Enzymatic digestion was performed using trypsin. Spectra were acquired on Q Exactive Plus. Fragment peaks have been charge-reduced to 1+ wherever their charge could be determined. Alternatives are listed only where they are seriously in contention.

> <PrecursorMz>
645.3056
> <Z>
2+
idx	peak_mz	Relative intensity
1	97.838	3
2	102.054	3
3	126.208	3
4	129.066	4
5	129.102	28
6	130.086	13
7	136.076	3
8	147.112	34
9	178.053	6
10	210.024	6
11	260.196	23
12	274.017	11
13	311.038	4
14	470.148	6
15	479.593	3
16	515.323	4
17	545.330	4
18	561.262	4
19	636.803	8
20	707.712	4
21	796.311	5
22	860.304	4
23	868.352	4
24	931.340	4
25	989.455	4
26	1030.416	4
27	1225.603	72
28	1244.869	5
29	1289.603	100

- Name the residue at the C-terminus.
  That is lysine (K).

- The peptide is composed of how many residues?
  11 residues long.

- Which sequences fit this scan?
  (pyro)-QNDEKM(ox)DAVLK (prob. 99%)

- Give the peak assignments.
  102.054: immonium E | 129.102: y1-H2O+ | 130.086: y1-NH3+ | 147.112: y1+ | 260.196: y2+ | 470.148: b4+ | 545.330: y5+ | 636.803: precursor-NH3++ | 796.311: b7-CH4SO+ | 860.304: b7+ | 931.340: b8+ | 1030.416: b9+ | 1289.603: precursor+

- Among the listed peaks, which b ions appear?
  b4, b7, b8 and b9.

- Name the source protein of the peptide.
  DUF541 domain-containing protein (SAMN05444388_11433, A0A1M6XYU0), residues 61 to 71; the same sequence is also encoded elsewhere (other genes: 1).

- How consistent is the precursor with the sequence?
  Expected m/z 645.3057; deviation -0.2 ppm.